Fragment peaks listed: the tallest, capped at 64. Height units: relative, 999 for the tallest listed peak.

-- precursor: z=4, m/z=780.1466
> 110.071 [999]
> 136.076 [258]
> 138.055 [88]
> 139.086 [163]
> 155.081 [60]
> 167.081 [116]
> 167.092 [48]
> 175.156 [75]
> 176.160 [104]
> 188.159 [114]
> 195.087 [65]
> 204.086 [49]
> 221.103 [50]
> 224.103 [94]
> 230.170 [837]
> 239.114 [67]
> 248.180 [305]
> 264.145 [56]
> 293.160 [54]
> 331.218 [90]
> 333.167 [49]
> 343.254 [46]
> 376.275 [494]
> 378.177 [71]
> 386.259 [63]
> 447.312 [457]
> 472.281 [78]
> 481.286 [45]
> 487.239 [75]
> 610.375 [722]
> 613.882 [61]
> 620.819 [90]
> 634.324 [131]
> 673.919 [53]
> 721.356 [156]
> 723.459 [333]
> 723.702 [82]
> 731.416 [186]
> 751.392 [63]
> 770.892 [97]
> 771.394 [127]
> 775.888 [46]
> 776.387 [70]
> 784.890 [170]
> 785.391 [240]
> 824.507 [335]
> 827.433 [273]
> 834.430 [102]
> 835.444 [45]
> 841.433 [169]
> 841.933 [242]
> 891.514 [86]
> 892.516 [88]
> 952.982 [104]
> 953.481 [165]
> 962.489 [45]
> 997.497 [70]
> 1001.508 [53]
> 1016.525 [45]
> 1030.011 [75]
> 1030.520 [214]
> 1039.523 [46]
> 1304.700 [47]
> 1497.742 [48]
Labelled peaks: {"y1 +K[TMT6plex]": 376.275, "y2 +A": 447.312, "y3 +Y": 610.375, "y4 +I": 723.459, "y5 +T": 824.507, "y6²⁺ +H": 481.286, "b1 +[TMT6plex]-T": 331.218, "b4 +SSE": 634.324, "b5 +S": 721.356, "b7 +IY": 997.497, "b9²⁺ +SR": 620.819, "b13²⁺": 784.890, "b14²⁺ +I": 841.433, "y6-H2O²⁺": 472.281, "b17-H3PO4²⁺": 952.982, "b18-H3PO4²⁺": 1001.508, "b19-H3PO4²⁺": 1030.011, "prec-NH3⁴⁺": 775.888, "internal PG": 155.081, "internal GH-CO": 167.092, "internal GH": 195.087, "internal HT-H2O": 221.103, "internal HT": 239.114, "Imm-H": 110.071, "Imm-Y": 136.076, "whole tag": 230.170, "b13²⁺ iso1": 785.391, "b14²⁺ iso1": 841.933, "b17-H3PO4²⁺ iso1": 953.481}
Best candidate: [TMT6plex]-TSSESIYSRPGSSIPGS[Phospho]PGHTIYAK[TMT6plex], fairly confident, 95%
Calculated mass: 3116.5585 Da
Mass error: -0.4 ppm
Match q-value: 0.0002
Taxon: Homo sapiens
Observed mass: 3116.557 Da
Stretches of unproven order: S2-E4, I6-Y7, S8-R9, P10-S13, P15-G19

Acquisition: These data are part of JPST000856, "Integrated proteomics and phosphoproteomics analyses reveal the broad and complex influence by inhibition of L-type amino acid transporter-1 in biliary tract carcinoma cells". This sample is of Homo sapiens origin. For digestion, trypsin was used. The spectra were recorded on Q Exactive.